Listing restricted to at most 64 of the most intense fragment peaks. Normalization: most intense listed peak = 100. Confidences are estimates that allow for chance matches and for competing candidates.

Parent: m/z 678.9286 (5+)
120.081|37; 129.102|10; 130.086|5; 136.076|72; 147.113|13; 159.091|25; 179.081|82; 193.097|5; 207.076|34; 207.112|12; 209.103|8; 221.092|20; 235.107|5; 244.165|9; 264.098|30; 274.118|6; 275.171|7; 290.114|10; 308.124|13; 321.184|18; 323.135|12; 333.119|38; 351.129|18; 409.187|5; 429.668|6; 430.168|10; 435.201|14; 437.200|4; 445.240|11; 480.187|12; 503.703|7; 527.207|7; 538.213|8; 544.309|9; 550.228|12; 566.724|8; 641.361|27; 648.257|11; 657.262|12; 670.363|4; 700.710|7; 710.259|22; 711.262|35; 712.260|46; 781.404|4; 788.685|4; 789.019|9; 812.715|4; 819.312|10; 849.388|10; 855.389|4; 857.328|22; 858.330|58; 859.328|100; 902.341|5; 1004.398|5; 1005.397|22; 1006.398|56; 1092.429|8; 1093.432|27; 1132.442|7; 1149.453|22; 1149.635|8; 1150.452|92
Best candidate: C[Pyro-carbamidomethyl]FVHYETEDQAVETRHALHGVTWPVSNPK (35%)
Assignments: y1+ (147.113) | y2+ (244.165) | y4+ (445.240) | y5+ (544.309) | y6+ (641.361) | y6++ (321.184) | y21+++ (781.404) | b4+ (527.207) | b6+ (819.312) | b20+++ (788.685) | b22+++ (855.389) | y1-H2O+ (129.102) | y1-NH3+ (130.086) | b7-H2O+ (902.341) | internal HYE (430.168) | imm(F) (120.081) | imm(Y) (136.076) | imm(W) (159.091) | b20+++ iso1 (789.019)

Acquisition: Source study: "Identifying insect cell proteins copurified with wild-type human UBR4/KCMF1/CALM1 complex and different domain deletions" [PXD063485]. The sample was prepared from Trichoplusia ni. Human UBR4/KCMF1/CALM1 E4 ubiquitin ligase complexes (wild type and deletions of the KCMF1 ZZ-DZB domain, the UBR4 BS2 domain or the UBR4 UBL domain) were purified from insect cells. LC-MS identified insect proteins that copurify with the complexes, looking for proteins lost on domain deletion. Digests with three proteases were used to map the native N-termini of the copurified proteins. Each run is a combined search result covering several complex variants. The sample: strain: High Five cells; material: purified recombinant human UBR4/KCMF1/CALM1 complex with copurified insect proteins; extract: HisTrap affinity and size-exclusion purification. Proteolytic enzyme: trypsin. The measurements used Orbitrap Exploris 480 as the mass spectrometer and HCD for fragmentation.